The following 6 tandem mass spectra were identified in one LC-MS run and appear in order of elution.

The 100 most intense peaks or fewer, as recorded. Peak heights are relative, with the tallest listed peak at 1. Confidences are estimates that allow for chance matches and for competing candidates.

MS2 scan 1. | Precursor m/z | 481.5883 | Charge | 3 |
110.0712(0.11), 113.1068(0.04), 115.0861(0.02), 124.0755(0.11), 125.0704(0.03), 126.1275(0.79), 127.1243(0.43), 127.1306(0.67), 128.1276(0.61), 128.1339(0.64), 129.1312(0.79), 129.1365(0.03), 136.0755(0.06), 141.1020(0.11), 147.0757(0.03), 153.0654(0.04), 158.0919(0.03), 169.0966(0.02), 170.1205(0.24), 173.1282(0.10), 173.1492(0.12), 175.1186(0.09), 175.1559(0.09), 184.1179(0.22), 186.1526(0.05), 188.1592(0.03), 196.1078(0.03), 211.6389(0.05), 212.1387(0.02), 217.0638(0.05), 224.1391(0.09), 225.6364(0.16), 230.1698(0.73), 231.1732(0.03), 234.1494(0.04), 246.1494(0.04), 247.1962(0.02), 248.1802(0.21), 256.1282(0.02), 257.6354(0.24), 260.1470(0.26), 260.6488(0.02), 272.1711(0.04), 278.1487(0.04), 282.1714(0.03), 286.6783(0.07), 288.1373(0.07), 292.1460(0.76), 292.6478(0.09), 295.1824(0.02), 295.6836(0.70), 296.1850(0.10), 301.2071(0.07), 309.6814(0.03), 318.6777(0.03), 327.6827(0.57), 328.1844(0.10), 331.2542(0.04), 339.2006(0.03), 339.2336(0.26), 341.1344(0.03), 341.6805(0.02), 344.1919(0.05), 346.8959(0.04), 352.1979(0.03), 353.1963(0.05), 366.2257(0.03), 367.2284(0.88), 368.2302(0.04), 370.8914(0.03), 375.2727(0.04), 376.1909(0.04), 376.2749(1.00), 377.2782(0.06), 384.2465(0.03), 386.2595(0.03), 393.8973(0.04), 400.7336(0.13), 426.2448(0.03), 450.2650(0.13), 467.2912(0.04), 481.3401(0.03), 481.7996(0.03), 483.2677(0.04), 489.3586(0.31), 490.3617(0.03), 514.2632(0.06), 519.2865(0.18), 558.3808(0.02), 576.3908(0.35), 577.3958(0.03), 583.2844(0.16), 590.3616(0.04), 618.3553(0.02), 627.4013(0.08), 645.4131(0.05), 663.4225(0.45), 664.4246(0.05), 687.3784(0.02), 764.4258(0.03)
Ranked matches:
* [TMT6plex]-HM[Oxidation]S[Phospho]VSSIK[TMT6plex], confident
Protein match: Replication protein A 32 kDa subunit (RPA2, P15927) | Precursor neutral mass: 1441.743 Da
Fragment ions: H immonium = 110.0712, reporter ion = 126.1275, reporter ion = 127.1243, reporter ion = 127.1306, reporter ion = 128.1276, reporter ion = 128.1339, reporter ion = 129.1312, reporter ion = 129.1365, b1^2 = 184.1179, tag ion = 230.1698, tag ion M+1 = 231.1732, b2^2 = 257.6354, b3-H3PO4^2 = 292.1460, b3-H3PO4^2 M+1 = 292.6478, a1 = 339.2336, b3^2 = 341.1344, b4-H3PO4^2 = 341.6805, b1 = 367.2284, b1 M+1 = 368.2302, y1 = 376.2749, y1 M+1 = 377.2782, b2-CH4SO = 450.2650, y2 = 489.3586, y2 M+1 = 490.3617, b2 = 514.2632, y3-H2O = 558.3808, y3 = 576.3908, y3 M+1 = 577.3958, b3-H3PO4 = 583.2844, y4-H2O = 645.4131, y4 = 663.4225, y4 M+1 = 664.4246

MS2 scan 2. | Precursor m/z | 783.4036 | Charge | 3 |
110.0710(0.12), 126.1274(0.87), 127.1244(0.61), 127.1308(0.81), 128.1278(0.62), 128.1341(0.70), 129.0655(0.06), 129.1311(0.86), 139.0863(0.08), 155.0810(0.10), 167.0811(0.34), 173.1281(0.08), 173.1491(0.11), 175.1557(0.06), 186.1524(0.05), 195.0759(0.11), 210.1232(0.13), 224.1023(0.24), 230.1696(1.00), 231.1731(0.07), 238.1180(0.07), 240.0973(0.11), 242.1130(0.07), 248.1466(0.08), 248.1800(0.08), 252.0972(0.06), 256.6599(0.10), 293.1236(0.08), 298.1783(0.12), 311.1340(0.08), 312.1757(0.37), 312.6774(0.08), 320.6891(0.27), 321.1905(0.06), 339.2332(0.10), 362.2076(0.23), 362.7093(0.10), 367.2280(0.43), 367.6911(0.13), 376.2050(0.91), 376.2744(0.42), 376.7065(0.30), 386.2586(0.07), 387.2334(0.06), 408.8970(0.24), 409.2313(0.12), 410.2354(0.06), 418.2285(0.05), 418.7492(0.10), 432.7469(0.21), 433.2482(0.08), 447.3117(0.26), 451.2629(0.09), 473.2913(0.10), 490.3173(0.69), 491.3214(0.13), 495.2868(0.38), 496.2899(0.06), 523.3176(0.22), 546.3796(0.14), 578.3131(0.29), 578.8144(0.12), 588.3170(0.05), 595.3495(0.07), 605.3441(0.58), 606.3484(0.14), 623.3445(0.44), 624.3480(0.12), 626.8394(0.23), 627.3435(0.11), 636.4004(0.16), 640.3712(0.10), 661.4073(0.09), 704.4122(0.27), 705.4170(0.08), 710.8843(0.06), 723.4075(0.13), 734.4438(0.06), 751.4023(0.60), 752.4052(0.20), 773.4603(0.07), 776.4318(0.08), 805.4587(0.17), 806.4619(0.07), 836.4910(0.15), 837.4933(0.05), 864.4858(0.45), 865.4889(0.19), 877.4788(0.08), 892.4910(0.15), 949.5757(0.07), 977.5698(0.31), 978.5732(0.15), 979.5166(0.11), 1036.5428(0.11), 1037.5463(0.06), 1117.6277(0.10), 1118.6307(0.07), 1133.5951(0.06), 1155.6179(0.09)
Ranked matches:
* [TMT6plex]-HQQQLLAS[Phospho]PGSSTVDNK[TMT6plex], confident
Protein match: Exportin-4 (XPO4, Q9C0E2) | Precursor neutral mass: 2347.189 Da
Fragment ions: H immonium = 110.0710, reporter ion = 126.1274, reporter ion = 127.1244, reporter ion = 127.1308, reporter ion = 128.1278, reporter ion = 128.1341, reporter ion = 129.1311, internal-PG = 155.0810, internal-PGS-H2O = 224.1023, tag ion = 230.1696, tag ion M+1 = 231.1731, internal-PGS = 242.1130, b2^2 = 248.1466, b3^2 = 312.1757, b3^2 M+1 = 312.6774, a1 = 339.2332, b1 = 367.2280, b4-NH3^2 = 367.6911, b4^2 = 376.2050, y1 = 376.2744, b4^2 M+1 = 376.7065, b5^2 = 432.7469, b5^2 M+1 = 433.2482, y2-NH3 = 473.2913, y2 = 490.3173, y2 M+1 = 491.3214, b2 = 495.2868, b2 M+1 = 496.2899, y3-NH3 = 588.3170, a3 = 595.3495, y3 = 605.3441, y3 M+1 = 606.3484, b3 = 623.3445, b3 M+1 = 624.3480, y4 = 704.4122, y4 M+1 = 705.4170, a4 = 723.4075, b4 = 751.4023, b4 M+1 = 752.4052, y5 = 805.4587, y5 M+1 = 806.4619, a5 = 836.4910, a5 M+1 = 837.4933, b5 = 864.4858, b5 M+1 = 865.4889, y6 = 892.4910, a6 = 949.5757, b6 = 977.5698, b6 M+1 = 978.5732, y7 = 979.5166, y8 = 1036.5428, y8 M+1 = 1037.5463, b8-H3PO4 = 1117.6277, b8-H3PO4 M+1 = 1118.6307, y9 = 1133.5951

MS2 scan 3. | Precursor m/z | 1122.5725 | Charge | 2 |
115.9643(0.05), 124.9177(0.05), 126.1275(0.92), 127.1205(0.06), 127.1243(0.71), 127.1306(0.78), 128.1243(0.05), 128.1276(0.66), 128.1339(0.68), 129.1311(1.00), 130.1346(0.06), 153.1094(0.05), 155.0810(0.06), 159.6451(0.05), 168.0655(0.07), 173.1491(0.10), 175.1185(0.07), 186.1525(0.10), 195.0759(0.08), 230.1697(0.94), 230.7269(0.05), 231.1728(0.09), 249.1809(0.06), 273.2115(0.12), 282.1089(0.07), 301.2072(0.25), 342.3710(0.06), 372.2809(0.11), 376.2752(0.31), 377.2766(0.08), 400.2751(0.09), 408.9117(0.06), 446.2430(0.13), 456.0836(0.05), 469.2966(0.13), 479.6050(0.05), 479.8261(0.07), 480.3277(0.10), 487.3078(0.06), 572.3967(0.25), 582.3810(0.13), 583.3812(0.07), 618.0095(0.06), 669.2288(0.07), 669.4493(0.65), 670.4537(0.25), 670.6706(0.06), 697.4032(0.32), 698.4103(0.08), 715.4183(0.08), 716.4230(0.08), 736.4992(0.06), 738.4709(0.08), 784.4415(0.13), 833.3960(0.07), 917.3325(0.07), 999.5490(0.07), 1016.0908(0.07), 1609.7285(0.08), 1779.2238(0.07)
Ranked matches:
* [TMT6plex]-AVSLDS[Phospho]PVSVGSS[Phospho]PPVK[TMT6plex], probable
Protein match: Nuclear receptor coactivator 3 (NCOA3, Q9Y6Q9) | Precursor neutral mass: 2243.130 Da
Fragment ions: reporter ion = 126.1275, reporter ion = 127.1205, reporter ion = 127.1243, reporter ion = 127.1306, reporter ion = 128.1243, reporter ion = 128.1276, reporter ion = 128.1339, reporter ion = 129.1311, reporter ion = 130.1346, tag ion = 230.1697, tag ion M+1 = 231.1728, a1 = 273.2115, b1 = 301.2072, a2 = 372.2809, y1 = 376.2752, y1 M+1 = 377.2766, b2 = 400.2751, b3-H2O = 469.2966, b3 = 487.3078, y3 = 572.3967, b4-H2O = 582.3810, b4-H2O M+1 = 583.3812, y4 = 669.4493, y4 M+1 = 670.4537, b5-H2O = 697.4032, b5-H2O M+1 = 698.4103, b5 = 715.4183, y5-H3PO4 = 738.4709, b6-H3PO4 = 784.4415

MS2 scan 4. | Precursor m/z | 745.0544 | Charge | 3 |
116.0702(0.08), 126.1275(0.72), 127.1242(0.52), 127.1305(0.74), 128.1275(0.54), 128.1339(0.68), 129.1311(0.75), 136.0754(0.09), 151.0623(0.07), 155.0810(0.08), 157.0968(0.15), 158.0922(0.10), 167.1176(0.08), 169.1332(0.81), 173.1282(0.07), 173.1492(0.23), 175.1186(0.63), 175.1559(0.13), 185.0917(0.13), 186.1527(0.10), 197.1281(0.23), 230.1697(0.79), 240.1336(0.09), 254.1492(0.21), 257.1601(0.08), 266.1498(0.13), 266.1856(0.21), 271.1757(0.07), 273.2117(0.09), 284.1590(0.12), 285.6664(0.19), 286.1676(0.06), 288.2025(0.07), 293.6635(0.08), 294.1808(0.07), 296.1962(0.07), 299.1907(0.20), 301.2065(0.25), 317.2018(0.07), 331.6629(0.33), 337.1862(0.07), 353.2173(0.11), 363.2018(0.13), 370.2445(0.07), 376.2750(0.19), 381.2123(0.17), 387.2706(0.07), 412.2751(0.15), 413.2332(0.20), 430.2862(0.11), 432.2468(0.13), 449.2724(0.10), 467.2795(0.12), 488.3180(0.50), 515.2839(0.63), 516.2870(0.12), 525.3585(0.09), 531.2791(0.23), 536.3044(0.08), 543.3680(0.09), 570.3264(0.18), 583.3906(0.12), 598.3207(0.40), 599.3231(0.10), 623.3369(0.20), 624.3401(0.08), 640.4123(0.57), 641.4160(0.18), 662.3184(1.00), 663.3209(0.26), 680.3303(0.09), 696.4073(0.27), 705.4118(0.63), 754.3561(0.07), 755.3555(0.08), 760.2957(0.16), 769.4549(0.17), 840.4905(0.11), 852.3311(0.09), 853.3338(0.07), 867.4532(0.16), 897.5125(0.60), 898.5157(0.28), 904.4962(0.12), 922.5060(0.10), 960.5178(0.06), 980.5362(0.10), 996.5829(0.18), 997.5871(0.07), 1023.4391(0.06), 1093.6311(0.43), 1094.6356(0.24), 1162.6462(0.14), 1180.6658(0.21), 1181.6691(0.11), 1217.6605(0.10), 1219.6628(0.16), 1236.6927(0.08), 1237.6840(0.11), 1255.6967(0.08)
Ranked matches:
* [TMT6plex]-AMT[Phospho]M[Oxidation]PPVSPVGAEGPVVLR, probable
Protein match: Spectrin beta chain, non-erythrocytic 2 (SPTBN2, O15020) | Precursor neutral mass: 2232.141 Da
Fragment ions: reporter ion = 126.1275, reporter ion = 127.1242, reporter ion = 127.1305, reporter ion = 128.1275, reporter ion = 128.1339, reporter ion = 129.1311, y1-NH3 = 158.0922, y1 = 175.1186, tag ion = 230.1697, internal-PVG = 254.1492, internal-PVS-H2O = 266.1498, y2-NH3 = 271.1757, a1 = 273.2117, internal-PVS = 284.1590, y2 = 288.2025, internal-PPV = 294.1808, internal-PVV = 296.1962, b1 = 301.2065, internal-GPVV = 353.2173, y3-NH3 = 370.2445, internal-PPVS = 381.2123, y3 = 387.2706, b2 = 432.2468, b3-H3PO4 = 515.2839, b3-H3PO4 M+1 = 516.2870, y5 = 583.3906, y6 = 640.4123, y6 M+1 = 641.4160, b4-H3PO4 = 662.3184, b4-H3PO4 M+1 = 663.3209, b4 = 760.2957, y7 = 769.4549, y8 = 840.4905, y9 = 897.5125, y9 M+1 = 898.5157, y10 = 996.5829, y10 M+1 = 997.5871, y11 = 1093.6311, y11 M+1 = 1094.6356, y12-H2O = 1162.6462, y12 = 1180.6658, y12 M+1 = 1181.6691

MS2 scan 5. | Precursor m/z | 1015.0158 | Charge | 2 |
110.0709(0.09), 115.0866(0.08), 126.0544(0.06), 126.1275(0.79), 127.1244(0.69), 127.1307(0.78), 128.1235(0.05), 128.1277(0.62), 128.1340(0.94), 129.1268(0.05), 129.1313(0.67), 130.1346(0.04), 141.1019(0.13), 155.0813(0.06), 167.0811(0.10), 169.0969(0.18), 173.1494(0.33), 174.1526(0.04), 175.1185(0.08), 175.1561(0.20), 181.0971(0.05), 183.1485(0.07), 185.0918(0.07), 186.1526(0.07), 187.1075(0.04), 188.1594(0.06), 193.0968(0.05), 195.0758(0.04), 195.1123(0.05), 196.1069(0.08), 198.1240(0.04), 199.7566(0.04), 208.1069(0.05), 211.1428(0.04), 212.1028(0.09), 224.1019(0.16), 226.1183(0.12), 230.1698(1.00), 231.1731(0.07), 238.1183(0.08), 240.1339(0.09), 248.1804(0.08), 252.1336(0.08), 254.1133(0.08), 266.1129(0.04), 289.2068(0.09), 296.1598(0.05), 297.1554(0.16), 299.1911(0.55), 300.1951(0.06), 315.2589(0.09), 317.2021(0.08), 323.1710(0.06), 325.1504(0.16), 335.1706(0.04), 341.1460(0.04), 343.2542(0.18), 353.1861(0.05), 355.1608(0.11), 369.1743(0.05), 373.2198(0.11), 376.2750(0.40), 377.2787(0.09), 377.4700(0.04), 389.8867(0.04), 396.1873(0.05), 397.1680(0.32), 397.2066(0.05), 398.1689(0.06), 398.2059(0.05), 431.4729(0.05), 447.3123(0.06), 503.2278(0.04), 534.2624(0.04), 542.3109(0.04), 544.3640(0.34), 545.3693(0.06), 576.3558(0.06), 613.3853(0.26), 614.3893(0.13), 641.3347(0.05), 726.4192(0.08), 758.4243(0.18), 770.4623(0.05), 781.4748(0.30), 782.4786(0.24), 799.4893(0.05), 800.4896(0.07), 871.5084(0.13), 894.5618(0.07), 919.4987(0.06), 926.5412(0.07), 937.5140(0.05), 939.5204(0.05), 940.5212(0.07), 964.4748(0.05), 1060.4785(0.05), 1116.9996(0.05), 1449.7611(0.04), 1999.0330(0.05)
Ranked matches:
* [TMT6plex]-S[Phospho]PPTTMLLPAS[Phospho]PAK[TMT6plex], probable
Protein match: HMG domain-containing protein 4 (HMGXB4, Q9UGU5) | Precursor neutral mass: 2028.017 Da
Fragment ions: reporter ion = 126.1275, reporter ion = 127.1244, reporter ion = 127.1307, reporter ion = 128.1235, reporter ion = 128.1277, reporter ion = 128.1340, reporter ion = 129.1268, reporter ion = 129.1313, reporter ion = 130.1346, tag ion = 230.1698, tag ion M+1 = 231.1731, internal-PPT = 296.1598, a1 = 369.1743, y1 = 376.2750, y1 M+1 = 377.2787, b1 = 397.1680, internal-PPTT = 397.2066, b1 M+1 = 398.1689, y2 = 447.3123, y3 = 544.3640, y3 M+1 = 545.3693, y4-H3PO4 = 613.3853, y4-H3PO4 M+1 = 614.3893, internal-PPTTML = 641.3347, y6-H3PO4 = 781.4748, y6-H3PO4 M+1 = 782.4786, y7-H3PO4 = 894.5618, b7-H3PO4 = 939.5204

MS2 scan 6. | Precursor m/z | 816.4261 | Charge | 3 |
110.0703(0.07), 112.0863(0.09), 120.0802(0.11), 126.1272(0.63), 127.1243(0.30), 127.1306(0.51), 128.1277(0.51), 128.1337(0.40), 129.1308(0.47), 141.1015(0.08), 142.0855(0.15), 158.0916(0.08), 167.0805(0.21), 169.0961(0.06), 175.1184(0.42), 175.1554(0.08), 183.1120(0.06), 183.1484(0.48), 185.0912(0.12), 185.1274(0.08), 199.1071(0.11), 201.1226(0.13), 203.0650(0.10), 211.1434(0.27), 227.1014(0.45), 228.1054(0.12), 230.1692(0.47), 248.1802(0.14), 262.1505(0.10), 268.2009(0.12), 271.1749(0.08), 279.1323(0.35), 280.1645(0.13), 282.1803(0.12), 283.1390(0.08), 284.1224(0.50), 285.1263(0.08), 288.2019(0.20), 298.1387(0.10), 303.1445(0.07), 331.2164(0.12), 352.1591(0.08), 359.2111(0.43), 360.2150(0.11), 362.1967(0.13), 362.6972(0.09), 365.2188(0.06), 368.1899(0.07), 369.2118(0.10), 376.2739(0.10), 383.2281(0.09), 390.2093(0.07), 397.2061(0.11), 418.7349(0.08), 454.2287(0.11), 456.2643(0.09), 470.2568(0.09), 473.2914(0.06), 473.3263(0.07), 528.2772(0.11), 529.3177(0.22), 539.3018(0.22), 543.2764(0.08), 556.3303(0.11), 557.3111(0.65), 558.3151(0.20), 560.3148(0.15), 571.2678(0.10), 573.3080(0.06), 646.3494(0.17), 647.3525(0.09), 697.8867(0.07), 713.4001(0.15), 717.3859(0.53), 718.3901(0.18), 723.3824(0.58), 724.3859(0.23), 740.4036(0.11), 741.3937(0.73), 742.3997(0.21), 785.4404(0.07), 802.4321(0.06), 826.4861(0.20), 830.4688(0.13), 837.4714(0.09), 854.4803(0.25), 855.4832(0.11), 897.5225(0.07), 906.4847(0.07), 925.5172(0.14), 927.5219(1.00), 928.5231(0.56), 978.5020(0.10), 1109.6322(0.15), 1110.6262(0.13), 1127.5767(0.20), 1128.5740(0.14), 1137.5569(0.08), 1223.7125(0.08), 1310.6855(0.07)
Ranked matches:
* [TMT6plex]-EPTPSIASDIS[Phospho]LPIATQELR, confident
Protein match: Extended synaptotagmin-2 (ESYT2, A0FGR8) | Precursor neutral mass: 2446.256 Da
Fragment ions: R-NH3 immonium = 112.0863, reporter ion = 126.1272, reporter ion = 127.1243, reporter ion = 127.1306, reporter ion = 128.1277, reporter ion = 128.1337, reporter ion = 129.1308, y1-NH3 = 158.0916, internal-PS-H2O = 167.0805, y1 = 175.1184, internal-SI-H2O = 183.1120, internal-LP-CO = 183.1484, internal-PS = 185.0912, internal-IA = 185.1274, internal-PT = 199.1071, internal-SI = 201.1226, internal-SD = 203.0650, internal-LP = 211.1434, tag ion = 230.1692, y2-NH3 = 271.1749, internal-PIA = 282.1803, y2 = 288.2019, a1 = 331.2164, b1 = 359.2111, b1 M+1 = 360.2150, internal-PSIA = 369.2118, internal-PIAT = 383.2281, b2 = 456.2643, y4-NH3 = 528.2772, a3 = 529.3177, b3-H2O = 539.3018, b3 = 557.3111, b3 M+1 = 558.3151, internal-PSIASD = 571.2678, y5 = 646.3494, y5 M+1 = 647.3525, a5 = 713.4001, y6 = 717.3859, y6 M+1 = 718.3901, b5-H2O = 723.3824, b5-H2O M+1 = 724.3859, b5 = 741.3937, b5 M+1 = 742.3997, a6 = 826.4861, y7 = 830.4688, b6 = 854.4803, b6 M+1 = 855.4832, a7 = 897.5225, b7 = 925.5172, y8 = 927.5219, y8 M+1 = 928.5231, y10-H3PO4 = 1109.6322, y10-H3PO4 M+1 = 1110.6262, b9 = 1127.5767, b9 M+1 = 1128.5740

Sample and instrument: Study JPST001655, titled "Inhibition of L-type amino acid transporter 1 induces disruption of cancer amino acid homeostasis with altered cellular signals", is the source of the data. Biological source: Homo sapiens. Sample details: material: biliary tract cancer cells; strain: KKU-100; time: 15 min; extract: Fe(III)-IMAC phosphopeptide enrichment. Enzyme: trypsin. Source instrument: Q Exactive.